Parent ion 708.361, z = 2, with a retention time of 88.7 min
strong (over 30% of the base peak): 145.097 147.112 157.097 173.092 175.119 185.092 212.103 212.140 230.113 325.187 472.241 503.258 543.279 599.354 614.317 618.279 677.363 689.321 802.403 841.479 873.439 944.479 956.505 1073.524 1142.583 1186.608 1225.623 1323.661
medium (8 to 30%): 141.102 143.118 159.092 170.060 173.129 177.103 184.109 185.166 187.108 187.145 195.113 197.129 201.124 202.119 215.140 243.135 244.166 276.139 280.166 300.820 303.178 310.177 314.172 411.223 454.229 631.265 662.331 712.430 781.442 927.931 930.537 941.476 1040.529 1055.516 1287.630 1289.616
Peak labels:
175.119 → y1
303.178 → y2
503.258 → y4
618.279 → y5
689.321 → y6
802.403 → y7
873.439 → y8
944.479 → y9
1073.524 → y10
1186.608 → y11
230.113 → b2
472.241 → b4
543.279 → b5
614.317 → b6
1055.516 → y10-H2O
212.103 → b2-H2O
325.187 → b3-H2O
454.229 → b4-H2O
202.119 → a2
187.145 → internal-TL-CO
197.129 → internal-TL-H2O
215.140 → internal-TL
243.135 → internal-LE
314.172 → internal-LEA
Rank 1: [+57.0215]-ATLEAAIADAEQR - likely
Precursor neutral mass: 1414.707 Da

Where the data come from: The sample comes from Rattus norvegicus. Sample conditions: strain: Sprague-Dawley; material: liver; treatment: disulfiram; dose: 100 mg/kg body weight; medium: standard diet; time: 12 weeks. Proteolysis: trypsin. Fragmentation: HCD; instrument: Q Exactive.